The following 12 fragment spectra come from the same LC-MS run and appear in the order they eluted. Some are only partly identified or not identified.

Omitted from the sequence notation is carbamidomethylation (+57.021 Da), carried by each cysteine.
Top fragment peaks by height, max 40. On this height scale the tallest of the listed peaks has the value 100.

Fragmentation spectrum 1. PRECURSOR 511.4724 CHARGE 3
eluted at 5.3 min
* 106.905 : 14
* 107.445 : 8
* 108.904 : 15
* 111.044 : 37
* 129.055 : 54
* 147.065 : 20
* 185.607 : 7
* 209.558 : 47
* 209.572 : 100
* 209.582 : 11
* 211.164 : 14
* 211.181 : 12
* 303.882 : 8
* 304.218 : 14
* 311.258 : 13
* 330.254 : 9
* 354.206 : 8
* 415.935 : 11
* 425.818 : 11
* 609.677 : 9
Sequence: not identified
Neutral mass: 1531.395 Da

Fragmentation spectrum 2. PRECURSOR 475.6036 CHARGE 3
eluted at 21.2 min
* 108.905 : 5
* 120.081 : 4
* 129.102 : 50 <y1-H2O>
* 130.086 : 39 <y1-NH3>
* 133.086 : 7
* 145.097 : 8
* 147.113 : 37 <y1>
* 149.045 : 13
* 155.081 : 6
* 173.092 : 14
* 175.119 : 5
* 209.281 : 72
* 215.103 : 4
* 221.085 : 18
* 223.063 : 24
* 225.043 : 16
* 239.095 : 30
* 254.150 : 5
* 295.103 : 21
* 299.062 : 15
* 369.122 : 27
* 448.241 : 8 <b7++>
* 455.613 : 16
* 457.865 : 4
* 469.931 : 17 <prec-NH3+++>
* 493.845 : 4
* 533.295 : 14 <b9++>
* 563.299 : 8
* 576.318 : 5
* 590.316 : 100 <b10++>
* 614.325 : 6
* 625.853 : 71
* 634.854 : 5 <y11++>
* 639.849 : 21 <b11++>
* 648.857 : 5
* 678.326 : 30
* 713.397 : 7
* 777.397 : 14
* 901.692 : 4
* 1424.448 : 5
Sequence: RPQDRIEIGNVK (high)
Mods: none
Neutral mass: 1423.789 Da
Residues the ladder does not order: P2-E7, I8-G9

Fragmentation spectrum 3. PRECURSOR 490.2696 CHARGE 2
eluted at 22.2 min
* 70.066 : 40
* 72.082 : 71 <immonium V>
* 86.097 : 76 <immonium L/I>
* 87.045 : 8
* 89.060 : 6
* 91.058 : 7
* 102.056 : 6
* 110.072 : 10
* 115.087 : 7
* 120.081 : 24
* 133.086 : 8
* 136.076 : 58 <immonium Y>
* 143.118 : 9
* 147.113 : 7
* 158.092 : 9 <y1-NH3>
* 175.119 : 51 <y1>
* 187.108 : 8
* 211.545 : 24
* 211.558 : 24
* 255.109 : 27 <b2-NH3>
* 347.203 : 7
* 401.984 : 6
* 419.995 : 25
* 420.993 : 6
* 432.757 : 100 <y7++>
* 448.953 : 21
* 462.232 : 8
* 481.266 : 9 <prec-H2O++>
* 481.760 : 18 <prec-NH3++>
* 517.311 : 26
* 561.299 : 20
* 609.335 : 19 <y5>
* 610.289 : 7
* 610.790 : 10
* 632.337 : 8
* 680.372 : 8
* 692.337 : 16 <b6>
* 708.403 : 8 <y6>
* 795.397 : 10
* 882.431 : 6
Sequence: DRVTGYIR (high)
Mods: none
Neutral mass: 978.525 Da
Residues the ladder does not order: T4-Y6
Likely interfering peptide: VSYAVESAR, 2+, precursor 491.25. Ions: b2 (187.108), y4 (462.232), y5 (561.299), y6 (632.337), y7 (795.397), y8 (882.431)

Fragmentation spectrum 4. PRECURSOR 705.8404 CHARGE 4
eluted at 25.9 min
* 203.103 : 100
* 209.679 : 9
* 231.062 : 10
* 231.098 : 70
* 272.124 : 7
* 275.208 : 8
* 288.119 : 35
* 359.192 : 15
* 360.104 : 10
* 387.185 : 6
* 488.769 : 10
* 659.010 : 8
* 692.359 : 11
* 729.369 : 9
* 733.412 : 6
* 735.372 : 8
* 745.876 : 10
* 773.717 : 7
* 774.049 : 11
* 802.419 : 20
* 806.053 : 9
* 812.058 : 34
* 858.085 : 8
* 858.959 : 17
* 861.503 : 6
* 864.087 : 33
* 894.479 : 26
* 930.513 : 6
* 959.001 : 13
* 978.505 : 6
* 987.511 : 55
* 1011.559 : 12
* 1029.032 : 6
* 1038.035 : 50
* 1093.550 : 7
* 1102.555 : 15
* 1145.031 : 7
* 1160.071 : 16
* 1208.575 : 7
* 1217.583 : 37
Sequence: no peptide assigned
Neutral mass: 2819.332 Da

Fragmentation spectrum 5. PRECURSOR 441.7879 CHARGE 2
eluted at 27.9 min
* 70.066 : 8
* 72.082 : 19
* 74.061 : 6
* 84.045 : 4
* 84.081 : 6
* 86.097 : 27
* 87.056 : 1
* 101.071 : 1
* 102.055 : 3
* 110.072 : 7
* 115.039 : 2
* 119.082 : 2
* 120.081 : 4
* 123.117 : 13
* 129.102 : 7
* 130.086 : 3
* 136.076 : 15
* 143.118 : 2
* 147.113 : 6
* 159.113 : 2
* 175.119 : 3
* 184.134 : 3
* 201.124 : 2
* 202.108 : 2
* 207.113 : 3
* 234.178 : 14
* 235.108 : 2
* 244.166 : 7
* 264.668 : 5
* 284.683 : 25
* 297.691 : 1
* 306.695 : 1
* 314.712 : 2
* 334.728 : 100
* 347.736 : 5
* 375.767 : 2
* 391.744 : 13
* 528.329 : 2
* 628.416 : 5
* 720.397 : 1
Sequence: unassigned
Neutral mass: 881.561 Da

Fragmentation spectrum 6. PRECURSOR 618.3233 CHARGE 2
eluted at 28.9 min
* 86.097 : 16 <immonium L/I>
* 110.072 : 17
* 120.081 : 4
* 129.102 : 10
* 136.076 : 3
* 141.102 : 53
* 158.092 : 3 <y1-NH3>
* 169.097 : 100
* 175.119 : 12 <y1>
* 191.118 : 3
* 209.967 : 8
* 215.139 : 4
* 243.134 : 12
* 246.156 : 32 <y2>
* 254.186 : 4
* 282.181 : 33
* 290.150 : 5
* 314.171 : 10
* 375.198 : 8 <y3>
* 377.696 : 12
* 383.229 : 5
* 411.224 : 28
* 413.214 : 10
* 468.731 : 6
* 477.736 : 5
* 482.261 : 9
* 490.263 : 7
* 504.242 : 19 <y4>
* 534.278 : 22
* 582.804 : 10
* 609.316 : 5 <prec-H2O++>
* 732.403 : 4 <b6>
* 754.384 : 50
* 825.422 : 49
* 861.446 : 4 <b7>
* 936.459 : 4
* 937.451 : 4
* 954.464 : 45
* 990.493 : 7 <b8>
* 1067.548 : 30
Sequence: RILTM(+15.99)TEEAR (low)
Neutral mass: 1234.632 Da

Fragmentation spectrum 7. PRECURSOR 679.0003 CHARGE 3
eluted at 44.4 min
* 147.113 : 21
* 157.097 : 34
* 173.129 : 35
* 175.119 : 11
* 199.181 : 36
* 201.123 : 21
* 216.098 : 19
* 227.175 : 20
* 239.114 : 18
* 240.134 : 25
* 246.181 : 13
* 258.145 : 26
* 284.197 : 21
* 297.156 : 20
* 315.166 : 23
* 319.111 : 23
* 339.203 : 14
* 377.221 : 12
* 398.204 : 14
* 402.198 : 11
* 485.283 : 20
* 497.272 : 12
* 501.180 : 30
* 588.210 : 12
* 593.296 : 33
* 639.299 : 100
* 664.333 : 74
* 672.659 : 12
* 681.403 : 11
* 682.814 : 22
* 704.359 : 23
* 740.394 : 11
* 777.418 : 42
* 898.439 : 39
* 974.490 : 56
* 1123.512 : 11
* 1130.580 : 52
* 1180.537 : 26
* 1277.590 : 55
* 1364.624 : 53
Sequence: unknown
Neutral mass: 2033.979 Da

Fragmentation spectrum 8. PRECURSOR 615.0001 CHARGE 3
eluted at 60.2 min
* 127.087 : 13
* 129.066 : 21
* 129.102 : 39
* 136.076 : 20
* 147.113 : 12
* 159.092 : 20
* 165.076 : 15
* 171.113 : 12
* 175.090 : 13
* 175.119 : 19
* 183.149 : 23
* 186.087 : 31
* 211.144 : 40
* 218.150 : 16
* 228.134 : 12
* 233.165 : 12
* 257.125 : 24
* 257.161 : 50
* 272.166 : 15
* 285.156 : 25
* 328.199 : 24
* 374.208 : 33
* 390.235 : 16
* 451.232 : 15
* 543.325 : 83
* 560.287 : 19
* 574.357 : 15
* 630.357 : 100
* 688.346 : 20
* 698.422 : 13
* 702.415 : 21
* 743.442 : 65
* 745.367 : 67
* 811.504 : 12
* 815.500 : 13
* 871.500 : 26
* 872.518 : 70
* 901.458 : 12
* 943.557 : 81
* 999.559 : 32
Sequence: no peptide assigned
Neutral mass: 1841.978 Da

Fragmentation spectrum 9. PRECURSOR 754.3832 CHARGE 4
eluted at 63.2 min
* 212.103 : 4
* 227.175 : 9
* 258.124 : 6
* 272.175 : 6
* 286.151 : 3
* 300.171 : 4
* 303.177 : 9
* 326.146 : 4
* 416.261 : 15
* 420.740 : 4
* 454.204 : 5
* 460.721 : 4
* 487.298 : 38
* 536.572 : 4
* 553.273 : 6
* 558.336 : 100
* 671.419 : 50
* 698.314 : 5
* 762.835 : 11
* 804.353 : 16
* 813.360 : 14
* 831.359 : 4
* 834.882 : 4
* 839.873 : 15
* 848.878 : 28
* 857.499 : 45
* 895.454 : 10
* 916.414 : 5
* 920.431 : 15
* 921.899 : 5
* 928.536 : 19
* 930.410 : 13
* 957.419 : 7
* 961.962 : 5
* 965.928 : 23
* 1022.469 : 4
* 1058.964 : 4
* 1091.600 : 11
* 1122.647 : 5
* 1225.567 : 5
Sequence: unidentified
Neutral mass: 3013.504 Da

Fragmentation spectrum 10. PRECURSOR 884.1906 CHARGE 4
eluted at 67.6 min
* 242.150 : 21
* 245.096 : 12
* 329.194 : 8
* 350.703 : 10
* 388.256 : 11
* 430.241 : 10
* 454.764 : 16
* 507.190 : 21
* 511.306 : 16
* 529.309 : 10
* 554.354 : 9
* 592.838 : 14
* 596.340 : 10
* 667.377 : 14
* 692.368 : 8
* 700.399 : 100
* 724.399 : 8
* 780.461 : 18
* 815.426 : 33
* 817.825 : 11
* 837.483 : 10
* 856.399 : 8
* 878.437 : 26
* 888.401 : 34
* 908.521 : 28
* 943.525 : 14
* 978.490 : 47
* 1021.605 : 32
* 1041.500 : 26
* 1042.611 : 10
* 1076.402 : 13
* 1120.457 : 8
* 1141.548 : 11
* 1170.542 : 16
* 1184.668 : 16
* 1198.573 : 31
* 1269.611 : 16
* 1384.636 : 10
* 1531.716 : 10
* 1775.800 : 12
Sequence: no peptide assigned
Neutral mass: 3532.733 Da

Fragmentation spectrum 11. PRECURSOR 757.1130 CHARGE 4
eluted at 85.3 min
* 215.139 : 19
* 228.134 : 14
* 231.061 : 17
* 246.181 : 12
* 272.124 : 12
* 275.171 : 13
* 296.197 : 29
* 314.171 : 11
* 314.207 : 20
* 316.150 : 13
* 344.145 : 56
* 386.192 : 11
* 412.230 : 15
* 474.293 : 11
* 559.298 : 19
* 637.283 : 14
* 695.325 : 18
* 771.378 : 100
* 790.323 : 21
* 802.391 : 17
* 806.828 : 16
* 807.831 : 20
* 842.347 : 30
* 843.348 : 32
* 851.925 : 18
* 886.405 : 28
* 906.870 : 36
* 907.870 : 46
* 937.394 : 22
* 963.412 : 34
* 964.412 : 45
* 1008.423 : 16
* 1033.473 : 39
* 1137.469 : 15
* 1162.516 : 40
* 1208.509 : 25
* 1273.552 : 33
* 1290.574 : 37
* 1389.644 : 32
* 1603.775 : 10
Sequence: unassigned
Neutral mass: 3024.423 Da

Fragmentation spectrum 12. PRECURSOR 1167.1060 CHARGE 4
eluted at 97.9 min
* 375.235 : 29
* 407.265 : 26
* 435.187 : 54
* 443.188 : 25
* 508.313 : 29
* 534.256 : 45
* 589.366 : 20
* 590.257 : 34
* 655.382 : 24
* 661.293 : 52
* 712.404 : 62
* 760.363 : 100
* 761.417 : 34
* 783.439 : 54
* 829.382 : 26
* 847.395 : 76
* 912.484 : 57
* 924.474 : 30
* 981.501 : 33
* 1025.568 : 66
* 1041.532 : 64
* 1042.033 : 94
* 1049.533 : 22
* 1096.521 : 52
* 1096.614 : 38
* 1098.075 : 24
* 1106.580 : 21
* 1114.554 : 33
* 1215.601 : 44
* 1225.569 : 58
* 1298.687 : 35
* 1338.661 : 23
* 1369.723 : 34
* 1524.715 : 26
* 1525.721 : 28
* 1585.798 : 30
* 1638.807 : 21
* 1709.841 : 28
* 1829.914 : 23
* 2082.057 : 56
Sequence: none found
Neutral mass: 4664.395 Da

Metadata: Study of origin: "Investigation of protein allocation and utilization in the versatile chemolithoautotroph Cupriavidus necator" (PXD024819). Species: Cupriavidus necator H16. Proteins were subjected to digestion with trypsin. Which instrument and fragmentation? Q Exactive HF and HCD.